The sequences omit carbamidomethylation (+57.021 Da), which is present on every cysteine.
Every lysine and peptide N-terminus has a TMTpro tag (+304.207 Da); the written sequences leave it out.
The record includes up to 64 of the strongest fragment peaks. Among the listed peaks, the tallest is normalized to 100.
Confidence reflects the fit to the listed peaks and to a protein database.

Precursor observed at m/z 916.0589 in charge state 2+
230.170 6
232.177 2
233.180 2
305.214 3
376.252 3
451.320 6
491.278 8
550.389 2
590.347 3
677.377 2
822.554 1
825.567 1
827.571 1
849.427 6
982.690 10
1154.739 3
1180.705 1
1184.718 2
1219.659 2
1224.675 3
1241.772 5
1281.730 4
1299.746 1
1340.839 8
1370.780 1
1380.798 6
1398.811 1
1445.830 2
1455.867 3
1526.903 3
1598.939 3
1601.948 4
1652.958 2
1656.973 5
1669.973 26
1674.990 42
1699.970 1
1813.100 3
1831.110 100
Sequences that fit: {"ADVSGDKVK": "99%"}
Modified residues: only the fixed ones; Monoisotopic mass: 1830.1032 Da; Error: -0.0 ppm; Bonds covered: 7 of 8; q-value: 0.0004; Protein match: Titin (TTN, A0A9F5I8Y1); Residues: 32019-32027; Observed mass: 1830.103 Da; Order taken from the database: G5-D6
Fragment assignments:
- precursor+, 1831.110
- y3+, 982.690
- y7+, 1340.839
- b2+, 491.278
- b8+, 1380.798
- b6+, 849.427
- y1+, 451.320
- y6+, 1241.772
- b7+, 1281.730
- y8+, 1455.867
- b1+, 376.252
- y5+, 1154.739
- intact tag, 305.214
- b3+, 590.347
- y2+, 550.389
- b4+, 677.377

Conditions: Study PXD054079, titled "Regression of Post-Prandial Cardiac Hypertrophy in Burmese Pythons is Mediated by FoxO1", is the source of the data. Species: Python bivittatus. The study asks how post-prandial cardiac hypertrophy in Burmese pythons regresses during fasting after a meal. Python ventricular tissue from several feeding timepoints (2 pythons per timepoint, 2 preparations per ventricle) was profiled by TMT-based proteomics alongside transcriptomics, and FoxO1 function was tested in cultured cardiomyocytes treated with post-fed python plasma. Conditions of this sample: material: heart ventricle tissue; mixed: pooled feeding timepoints (TMT multiplex). Proteins were cut into peptides with trypsin. Instrument | Q Exactive HF-X. Processing: isotope clusters collapsed and converted to charge 1; other peaks left as measured.